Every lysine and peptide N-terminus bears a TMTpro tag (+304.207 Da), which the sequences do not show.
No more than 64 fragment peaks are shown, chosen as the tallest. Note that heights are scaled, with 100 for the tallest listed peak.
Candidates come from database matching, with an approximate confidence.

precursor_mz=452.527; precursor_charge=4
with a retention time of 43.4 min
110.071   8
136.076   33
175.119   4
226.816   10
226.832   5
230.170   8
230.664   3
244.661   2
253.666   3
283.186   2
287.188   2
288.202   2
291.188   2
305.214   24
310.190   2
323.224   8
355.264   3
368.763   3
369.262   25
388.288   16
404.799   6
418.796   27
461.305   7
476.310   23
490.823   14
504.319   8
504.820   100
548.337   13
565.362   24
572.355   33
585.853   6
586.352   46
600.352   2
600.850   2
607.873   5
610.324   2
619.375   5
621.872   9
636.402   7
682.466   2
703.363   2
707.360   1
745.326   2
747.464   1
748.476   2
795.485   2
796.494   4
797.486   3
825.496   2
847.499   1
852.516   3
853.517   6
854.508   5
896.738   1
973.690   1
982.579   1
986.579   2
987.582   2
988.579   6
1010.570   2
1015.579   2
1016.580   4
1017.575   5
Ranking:
1. KVN[Deamidated]GYANK: confident
Mods: deamidation on N3
Precursor neutral mass: 1806.079 Da
Peaks accounted for: y(2) 565.362, y(2)++ 283.186, y(3) 636.402, b(1)++ 369.262, b(2)++ 418.796, b(3)++ 476.310, b(4)++ 504.820, b(5)++ 586.352, b(6)++ 621.872, y(2)-NH3 548.337, y(3)-NH3 619.375, y(3)-NH3++ 310.190, Y immonium 136.076, whole tag 305.214

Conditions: Peptides were generated by digestion with trypsin. Recorded on Orbitrap Fusion Lumos.